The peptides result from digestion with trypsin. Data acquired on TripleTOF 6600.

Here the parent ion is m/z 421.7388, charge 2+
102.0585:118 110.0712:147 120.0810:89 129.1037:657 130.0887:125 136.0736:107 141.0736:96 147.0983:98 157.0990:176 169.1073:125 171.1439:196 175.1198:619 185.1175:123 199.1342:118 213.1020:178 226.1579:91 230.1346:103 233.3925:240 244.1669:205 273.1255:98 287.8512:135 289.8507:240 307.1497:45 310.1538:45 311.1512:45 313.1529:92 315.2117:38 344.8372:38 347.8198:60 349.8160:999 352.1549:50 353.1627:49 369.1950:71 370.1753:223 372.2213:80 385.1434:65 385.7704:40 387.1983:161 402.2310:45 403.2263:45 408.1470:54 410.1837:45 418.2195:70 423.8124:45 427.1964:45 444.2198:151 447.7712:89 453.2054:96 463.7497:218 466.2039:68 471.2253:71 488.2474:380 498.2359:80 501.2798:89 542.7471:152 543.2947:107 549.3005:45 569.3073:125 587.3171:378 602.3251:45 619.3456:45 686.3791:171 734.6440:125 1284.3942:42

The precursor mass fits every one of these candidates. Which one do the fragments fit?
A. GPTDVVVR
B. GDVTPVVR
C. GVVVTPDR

Candidate C, GVVVTPDR. Matched b and y ions per candidate: 1 for A, 1 for B and 6 for C.

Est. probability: 0.99
Matched peaks:
m/z 129.1037: a2
m/z 157.0990: b2
m/z 175.1198: y1
m/z 369.1950: y3-H2O
m/z 370.1753: y3-NH3
m/z 387.1983: y3
m/z 471.2253: y4-NH3
m/z 488.2474: y4
m/z 569.3073: y5-H2O
m/z 587.3171: y5
m/z 686.3791: y6